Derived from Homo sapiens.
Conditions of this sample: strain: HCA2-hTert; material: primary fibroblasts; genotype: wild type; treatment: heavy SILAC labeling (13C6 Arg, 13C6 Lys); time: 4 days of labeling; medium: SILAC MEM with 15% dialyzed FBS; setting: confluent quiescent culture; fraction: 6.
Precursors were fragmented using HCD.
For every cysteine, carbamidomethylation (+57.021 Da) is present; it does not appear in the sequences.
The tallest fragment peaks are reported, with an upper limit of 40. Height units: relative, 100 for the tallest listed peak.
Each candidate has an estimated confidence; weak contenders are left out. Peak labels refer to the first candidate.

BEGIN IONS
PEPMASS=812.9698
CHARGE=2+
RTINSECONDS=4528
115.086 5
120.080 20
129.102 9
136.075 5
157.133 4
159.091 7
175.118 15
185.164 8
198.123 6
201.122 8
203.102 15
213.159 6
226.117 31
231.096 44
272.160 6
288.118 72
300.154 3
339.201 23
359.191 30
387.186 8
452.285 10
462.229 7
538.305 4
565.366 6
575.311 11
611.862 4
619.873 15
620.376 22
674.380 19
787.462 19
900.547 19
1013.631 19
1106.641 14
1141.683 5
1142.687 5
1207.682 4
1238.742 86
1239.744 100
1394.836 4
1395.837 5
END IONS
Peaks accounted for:
ion	m/z
y1+	175.118
internal IV-CO	185.164
internal PQ-CO	198.123
a2+	203.102
internal IV	213.159
internal PQ	226.117
b2+	231.096
b3+	288.118
internal PQL	339.201
a4+	359.191
b4+	387.186
internal PQLL	452.285
y4+	462.229
internal PQLLI	565.366
y5+	575.311
y11++	619.873
y11++ isotope	620.376
y6+	674.380
y7+	787.462
y8+	900.547
y9+	1013.631
y10+	1141.683
y10+ isotope	1142.687
y11+	1238.742
y11+ isotope	1239.744
y13+	1394.836
y13+ isotope	1395.837
Shortlist:
1. TEGVPQLLIVLTADR: 0.99
Calculated monoisotopic mass: 1623.9196 Da | Mass error: +3.4 ppm | Taxon: Homo sapiens | Stretches of unproven order: T1-E2, T12-D14